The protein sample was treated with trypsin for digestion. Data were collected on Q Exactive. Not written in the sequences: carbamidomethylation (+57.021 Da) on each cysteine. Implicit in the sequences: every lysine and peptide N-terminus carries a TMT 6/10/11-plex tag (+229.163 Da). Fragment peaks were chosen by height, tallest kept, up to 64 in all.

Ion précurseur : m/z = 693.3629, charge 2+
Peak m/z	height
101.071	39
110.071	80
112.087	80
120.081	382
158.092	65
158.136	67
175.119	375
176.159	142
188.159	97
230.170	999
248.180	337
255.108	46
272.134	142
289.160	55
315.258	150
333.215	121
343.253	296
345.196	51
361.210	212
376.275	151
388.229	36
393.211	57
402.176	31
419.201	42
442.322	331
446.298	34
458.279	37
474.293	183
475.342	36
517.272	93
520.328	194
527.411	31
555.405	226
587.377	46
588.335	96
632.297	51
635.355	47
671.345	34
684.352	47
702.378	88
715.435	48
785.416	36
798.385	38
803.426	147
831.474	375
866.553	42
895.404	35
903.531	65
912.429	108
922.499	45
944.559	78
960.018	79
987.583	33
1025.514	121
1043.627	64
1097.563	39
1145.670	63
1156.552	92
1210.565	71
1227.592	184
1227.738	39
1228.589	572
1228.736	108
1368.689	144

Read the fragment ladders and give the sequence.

In neutral form, the 2+ precursor at m/z 693.3629 has a mass of 1384.711 Da.

y series (read from the C-terminus; start 19.018, water plus a proton):
y1 175.119: +156.101 = R
y2 289.160: +114.041 = N
y(n) 798.385: +509.225 = a stretch that the mass alone does not identify
y(n) 912.429: +114.044 = N
y(n) 1025.514: +113.085 = L/I
Remainder from the last y ion to MH+: 360.20 = M with the terminal +229.16

b ladder as read from the N-terminus, with a proton (1.007) as the base:
b1 361.210: +360.203 = M with the terminal +229.16
b2 474.293: +113.083 = L/I
b3 588.335: +114.042 = N
b4 702.378: +114.043 = N
b5 803.426: +101.048 = T
b7 1097.563: +294.137 = maybe F + F
MH+ less water exceeds the last b ion by 270.14, corresponding to maybe N + R; order not shown

Reading, N- to C-terminus: MLNNT<294.137>NR (unresolved stretches are given as masses). Any L could be I.

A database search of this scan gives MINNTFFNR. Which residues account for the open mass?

294.137 = FF (calculated 294.137)
Calculated mass 1384.712 Da; observed 1384.711 Da.

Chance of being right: 99%
Fragment annotation:
imm(R-NH3): 112.087
imm(F): 120.081
y1-NH3: 158.092
y1: 175.119
tag ion: 230.170
y2-NH3: 272.134
y2: 289.160
a1: 333.215
b1: 361.210
y3-NH3: 419.201
a2: 446.298
b2: 474.293
b3: 588.335
b4: 702.378
b5-H2O: 785.416
y6: 798.385
b5: 803.426
y7-NH3: 895.404
y7: 912.429
y8: 1025.514
b7: 1097.563